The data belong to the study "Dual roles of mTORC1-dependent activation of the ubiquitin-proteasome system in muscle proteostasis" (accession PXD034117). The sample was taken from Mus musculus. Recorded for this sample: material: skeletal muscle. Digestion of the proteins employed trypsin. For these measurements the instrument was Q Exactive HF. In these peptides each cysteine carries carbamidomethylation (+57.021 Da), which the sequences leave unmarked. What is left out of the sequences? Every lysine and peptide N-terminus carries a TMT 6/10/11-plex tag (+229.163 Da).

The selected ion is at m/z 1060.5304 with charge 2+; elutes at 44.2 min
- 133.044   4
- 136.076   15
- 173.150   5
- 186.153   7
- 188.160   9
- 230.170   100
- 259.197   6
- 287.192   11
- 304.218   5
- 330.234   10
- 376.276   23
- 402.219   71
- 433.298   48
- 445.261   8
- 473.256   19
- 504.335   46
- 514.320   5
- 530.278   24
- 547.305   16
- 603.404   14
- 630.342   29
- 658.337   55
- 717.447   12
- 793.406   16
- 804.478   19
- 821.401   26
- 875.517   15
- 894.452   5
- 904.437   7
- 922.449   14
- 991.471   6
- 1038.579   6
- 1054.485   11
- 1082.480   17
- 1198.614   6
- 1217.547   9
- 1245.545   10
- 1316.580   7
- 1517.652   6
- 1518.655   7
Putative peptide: GDAGQYTCYASNVAGK
Reliability: 99%
Also possible: nothing close
Modified residues: only the fixed ones; Elemental formula: C85[13C]8H144N22[15N]2O30S; Calculated mass: 2119.0410 Da; Cleavages seen: 15 of 15; Protein: Titin (Ttn, A2ASS6); Protein positions: 8165-8180; Precursor neutral mass: 2119.046 Da; Residues whose order the peaks leave open: none
Ion assignments: 376.276 is y1, 433.298 is y2, 504.335 is y3, 603.404 is y4, 717.447 is y5, 804.478 is y6, 875.517 is y7, 1038.579 is y8, 1198.614 is y9, 287.192 is b1, 402.219 is b2, 473.256 is b3, 530.278 is b4, 658.337 is b5, 821.401 is b6, 922.449 is b7, 1082.480 is b8, 1245.545 is b9, 1316.580 is b10, 1517.652 is b12, 904.437 is b7-H2O, 259.197 is a1, 445.261 is a3, 630.342 is a5, 793.406 is a6, 894.452 is a7, 1054.485 is a8, 1217.547 is a9, 133.044 is imm C(cam), 136.076 is imm Y, 230.170 is cleaved tag, 1518.655 is b12 13C